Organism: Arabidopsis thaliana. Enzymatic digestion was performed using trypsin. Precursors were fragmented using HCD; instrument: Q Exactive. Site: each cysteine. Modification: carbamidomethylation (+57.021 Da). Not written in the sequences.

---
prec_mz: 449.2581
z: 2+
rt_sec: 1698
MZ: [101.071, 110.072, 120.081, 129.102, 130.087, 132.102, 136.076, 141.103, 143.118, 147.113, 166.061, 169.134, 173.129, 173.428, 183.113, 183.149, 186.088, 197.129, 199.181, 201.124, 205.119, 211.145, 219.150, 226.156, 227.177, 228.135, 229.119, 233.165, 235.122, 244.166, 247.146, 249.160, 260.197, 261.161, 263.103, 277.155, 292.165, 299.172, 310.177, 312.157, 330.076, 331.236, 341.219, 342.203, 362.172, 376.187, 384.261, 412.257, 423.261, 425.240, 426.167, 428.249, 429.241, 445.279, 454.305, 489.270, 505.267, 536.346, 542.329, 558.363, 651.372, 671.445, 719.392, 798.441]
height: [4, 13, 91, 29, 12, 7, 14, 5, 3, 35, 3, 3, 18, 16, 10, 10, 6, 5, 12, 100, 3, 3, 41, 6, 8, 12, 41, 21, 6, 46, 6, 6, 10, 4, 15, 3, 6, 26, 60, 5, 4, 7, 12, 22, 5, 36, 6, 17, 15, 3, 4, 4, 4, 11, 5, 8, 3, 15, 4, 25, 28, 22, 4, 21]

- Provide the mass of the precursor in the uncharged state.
  Evaluating 2 × (m/z − 1.00728) gives 896.502 Da.

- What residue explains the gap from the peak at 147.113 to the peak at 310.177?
  gap=163.064; residue=tyrosine (Y); residue mass=163.063

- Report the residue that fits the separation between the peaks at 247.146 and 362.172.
  Measured gap 115.026 versus residue mass 115.027: a match to aspartate (D).

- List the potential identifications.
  {"VFDLLYK": "99%"}

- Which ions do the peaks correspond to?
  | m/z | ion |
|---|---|
| 147.113 | y1 |
| 310.177 | y2 |
| 423.261 | y3 |
| 536.346 | y4 |
| 651.372 | y5 |
| 798.441 | y6 |
| 247.146 | b2 |
| 362.172 | b3 |
| 129.102 | y1-H2O |
| 130.087 | y1-NH3 |
| 292.165 | y2-H2O |
| 219.150 | a2 |
| 342.203 | int. DLL |
| 376.187 | int. FDL |
| 489.270 | int. FDLL |
| 505.267 | int. DLLY |
| 120.081 | imm F |
| 136.076 | imm Y |

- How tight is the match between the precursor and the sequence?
  Calculated m/z 449.2577 implies an error of +1.0 ppm.

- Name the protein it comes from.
  Calnexin homolog 2 (At5g07340, Q38798), residues 434 to 440; the same sequence is also encoded elsewhere (other genes: 2).

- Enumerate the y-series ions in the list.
  y1, y2, y3, y4, y5 and y6.

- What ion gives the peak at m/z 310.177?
  You are looking at y2 at m/z 310.177, which corresponds to the last 2 residues (YK), charge 1+.